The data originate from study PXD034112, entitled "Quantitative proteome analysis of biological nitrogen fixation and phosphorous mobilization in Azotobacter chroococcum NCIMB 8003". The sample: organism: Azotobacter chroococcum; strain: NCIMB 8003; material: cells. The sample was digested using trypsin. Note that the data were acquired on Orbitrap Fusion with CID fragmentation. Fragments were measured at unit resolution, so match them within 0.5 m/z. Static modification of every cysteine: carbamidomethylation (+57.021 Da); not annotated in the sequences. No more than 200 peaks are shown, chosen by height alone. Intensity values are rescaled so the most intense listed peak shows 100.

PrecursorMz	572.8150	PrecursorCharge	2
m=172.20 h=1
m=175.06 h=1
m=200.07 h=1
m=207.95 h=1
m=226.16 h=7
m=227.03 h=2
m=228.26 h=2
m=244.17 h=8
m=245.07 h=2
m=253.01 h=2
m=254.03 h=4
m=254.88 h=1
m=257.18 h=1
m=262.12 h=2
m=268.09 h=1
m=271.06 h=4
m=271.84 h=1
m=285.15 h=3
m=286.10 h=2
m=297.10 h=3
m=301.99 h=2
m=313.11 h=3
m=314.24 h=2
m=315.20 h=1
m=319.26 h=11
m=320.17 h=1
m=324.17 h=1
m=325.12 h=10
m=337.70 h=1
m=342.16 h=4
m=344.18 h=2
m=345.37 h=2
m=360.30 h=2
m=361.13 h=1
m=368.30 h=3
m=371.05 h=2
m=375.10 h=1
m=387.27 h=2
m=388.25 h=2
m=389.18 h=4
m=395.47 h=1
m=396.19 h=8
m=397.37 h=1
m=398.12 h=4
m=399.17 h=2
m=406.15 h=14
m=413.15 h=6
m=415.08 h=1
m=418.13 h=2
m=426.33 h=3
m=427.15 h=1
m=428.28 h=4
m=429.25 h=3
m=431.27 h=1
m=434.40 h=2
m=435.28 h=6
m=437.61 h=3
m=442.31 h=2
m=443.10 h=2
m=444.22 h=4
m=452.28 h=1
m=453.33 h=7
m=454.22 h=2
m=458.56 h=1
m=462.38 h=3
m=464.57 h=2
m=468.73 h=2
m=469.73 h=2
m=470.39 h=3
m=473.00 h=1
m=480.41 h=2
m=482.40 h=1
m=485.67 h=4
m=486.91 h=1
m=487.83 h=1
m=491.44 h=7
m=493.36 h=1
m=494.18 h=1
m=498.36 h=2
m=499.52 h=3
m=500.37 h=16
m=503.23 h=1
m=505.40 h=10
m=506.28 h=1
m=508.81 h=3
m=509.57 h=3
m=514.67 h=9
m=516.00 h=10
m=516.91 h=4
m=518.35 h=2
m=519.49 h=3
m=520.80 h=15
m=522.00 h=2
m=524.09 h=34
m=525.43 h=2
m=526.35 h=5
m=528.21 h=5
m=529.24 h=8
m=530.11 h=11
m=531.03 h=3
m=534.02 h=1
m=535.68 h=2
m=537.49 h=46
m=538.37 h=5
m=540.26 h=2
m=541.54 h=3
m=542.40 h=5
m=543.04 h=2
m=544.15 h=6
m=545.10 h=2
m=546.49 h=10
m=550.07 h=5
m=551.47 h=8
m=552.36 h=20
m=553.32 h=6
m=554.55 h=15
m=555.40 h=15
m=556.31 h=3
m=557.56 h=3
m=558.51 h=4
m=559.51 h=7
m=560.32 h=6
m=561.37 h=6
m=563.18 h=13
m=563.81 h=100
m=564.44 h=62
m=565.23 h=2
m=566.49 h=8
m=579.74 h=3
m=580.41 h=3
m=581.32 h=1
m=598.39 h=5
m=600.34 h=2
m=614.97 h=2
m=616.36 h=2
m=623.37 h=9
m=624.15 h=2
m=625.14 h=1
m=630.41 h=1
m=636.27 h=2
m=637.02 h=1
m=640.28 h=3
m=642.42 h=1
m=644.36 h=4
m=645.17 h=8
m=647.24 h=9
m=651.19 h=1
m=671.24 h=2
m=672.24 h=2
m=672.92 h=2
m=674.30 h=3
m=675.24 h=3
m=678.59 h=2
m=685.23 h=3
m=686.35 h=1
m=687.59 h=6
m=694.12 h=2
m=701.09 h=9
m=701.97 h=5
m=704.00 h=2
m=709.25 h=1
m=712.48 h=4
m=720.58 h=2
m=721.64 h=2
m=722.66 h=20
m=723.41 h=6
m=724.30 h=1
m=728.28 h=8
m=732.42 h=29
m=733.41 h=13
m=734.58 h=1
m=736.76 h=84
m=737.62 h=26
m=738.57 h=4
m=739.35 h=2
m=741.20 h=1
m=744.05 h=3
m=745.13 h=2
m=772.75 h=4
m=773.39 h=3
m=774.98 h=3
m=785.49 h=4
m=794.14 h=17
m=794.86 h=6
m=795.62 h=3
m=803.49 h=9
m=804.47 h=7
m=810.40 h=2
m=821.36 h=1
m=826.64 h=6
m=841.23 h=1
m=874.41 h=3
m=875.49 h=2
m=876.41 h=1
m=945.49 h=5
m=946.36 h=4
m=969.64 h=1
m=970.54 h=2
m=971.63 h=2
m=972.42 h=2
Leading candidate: QAAAAGVAVSGSR
Confidence: 0.99
PTMs: none
Formula: C46H81N17O17
Cleavages seen: 5 of 12
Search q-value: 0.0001
Measured neutral mass: 1143.615 Da
Stretches of unproven order: Q1-A4, G6-A8, G11-R13
Ion assignments: 319.26 is y3 | 406.15 is y4 | 505.40 is y5 | 732.42 is y8 | 803.49 is y9 | 342.16 is b4 | 244.17 is y2-18 | 388.25 is y4-18 | 389.18 is y4-17 | 785.49 is y9-18 | 325.12 is b4-17 | 396.19 is b5-17 | 552.36 is b7-17 | 623.37 is b8-17 | 563.81 is precursor-18^2 | 397.37 is b5-17 M+1 | 506.28 is y5 M+1 | 553.32 is b7-17 M+1 | 733.41 is y8 M+1